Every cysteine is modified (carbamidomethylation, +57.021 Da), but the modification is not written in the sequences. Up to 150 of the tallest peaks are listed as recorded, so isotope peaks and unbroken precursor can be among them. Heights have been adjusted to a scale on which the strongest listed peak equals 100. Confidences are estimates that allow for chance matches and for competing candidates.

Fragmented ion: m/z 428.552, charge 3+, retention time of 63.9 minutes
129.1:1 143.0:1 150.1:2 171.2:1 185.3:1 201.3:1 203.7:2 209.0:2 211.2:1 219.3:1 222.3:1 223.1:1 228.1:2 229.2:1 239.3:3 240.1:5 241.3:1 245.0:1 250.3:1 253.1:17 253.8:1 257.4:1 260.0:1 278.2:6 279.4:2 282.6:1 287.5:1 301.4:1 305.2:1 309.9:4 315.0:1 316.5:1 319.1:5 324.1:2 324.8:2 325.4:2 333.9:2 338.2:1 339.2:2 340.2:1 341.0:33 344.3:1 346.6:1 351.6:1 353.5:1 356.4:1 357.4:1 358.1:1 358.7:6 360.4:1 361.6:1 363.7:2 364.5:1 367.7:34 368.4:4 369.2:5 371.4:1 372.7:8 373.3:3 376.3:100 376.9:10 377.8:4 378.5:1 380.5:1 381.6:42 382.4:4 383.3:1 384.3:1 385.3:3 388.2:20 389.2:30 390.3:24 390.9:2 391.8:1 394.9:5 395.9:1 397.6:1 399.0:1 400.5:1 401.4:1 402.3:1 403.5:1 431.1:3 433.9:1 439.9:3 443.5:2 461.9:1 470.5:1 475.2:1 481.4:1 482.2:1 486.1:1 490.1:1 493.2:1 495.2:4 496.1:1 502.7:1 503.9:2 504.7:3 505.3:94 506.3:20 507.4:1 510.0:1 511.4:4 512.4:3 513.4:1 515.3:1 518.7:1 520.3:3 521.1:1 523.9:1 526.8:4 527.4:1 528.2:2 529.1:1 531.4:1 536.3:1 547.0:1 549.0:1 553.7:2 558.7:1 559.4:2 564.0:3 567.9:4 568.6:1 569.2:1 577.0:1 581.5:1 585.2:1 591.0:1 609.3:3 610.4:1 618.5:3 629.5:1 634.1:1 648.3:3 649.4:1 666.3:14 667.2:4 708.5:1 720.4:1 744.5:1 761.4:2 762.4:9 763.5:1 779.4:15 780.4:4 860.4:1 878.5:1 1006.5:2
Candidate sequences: {"DEHINGLVQKM": "99%"}
Chemical formula: C54H90N16O18S; Intensity explained: 45%; Cleavages seen: 8 of 10; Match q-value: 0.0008; Protein match: Large ribosomal subunit protein uL30B (rpl702, P25457); Residues: 239-249; Species: Schizosaccharomyces pombe; Order not shown by the fragments: D1-E2, H3-I4
Marked peaks:
mz,ion
505.3,y4
381.6,b7-H2O(2+) or b7-NH3(2+)
389.2,y3-NH3
506.3,y4 M+1
388.2,y3-H2O
253.1,y4(2+)
779.4,b7
666.3,b6
762.4,b7-NH3
278.2,y2
309.9,y5(2+)
780.4,b7 M+1
667.2,b6 M+1
567.9,b10(2+)
495.2,b4
520.3,y9(2+)
609.3,b5
618.5,y5
648.3,b6-H2O
439.9,b8(2+)
503.9,b9(2+)
333.9,b6(2+)
761.4,b7-H2O
1006.5,b9
763.5,b7-NH3 M+1
496.1,b4 M+1
649.4,b6-H2O M+1
610.4,b5 M+1

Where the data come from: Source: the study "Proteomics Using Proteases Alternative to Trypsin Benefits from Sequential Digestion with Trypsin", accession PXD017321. organism=Schizosaccharomyces pombe OY26. Recorded for this sample: strain: oy26; material: whole cell lysate; extract: in-gel digest with AspN. Proteins were cut into peptides with Asp-N. These are CID spectra acquired on LTQ Orbitrap Elite. Fragments were measured at unit resolution, so match them within 0.5 m/z.